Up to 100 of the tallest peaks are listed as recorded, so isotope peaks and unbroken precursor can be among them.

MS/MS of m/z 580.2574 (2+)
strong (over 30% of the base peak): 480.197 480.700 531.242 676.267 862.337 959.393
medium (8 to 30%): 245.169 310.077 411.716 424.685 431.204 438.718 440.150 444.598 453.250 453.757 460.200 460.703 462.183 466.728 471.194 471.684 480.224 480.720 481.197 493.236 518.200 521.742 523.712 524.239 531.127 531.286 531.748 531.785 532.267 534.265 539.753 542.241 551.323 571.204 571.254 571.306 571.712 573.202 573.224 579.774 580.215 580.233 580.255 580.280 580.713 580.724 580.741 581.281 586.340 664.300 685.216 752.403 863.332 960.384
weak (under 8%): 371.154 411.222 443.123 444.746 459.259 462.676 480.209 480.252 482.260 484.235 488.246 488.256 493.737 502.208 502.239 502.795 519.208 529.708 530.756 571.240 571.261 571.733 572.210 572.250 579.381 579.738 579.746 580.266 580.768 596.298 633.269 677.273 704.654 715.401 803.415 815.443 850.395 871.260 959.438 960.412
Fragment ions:
518.200  y3
676.267  y5
862.337  y7
959.393  y8
480.197  y8^2
523.712  y9^2
484.235  b5
571.261  b6
471.194  y8-H2O^2
471.684  y8-NH3^2
571.254  parent-H2O^2
571.733  parent-NH3^2
580.255  parent^2
371.154  int. SPGE
519.208  y3 13C
677.273  y5 13C
First choice: LSPGESAY[Phospho]QK [99%]
Modified residues: phosphorylation on Y8 | Monoisotopic mass: 1158.4958 Da | Error: +3.8 ppm | Share of listed intensity explained: 28% | From protein: Phostensin (PPP1R18, Q6NYC8) | Organism: Homo sapiens | Precursor neutral mass: 1158.500 Da | Residues the ladder does not order: G4-E5, Y8-K10

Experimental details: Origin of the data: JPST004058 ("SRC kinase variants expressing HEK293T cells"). The sample was taken from Homo sapiens. Recorded for this sample: strain: HEK293T; material: cell lysate; extract: TiO2 phosphopeptide enrichment. Proteins were proteolysed with trypsin.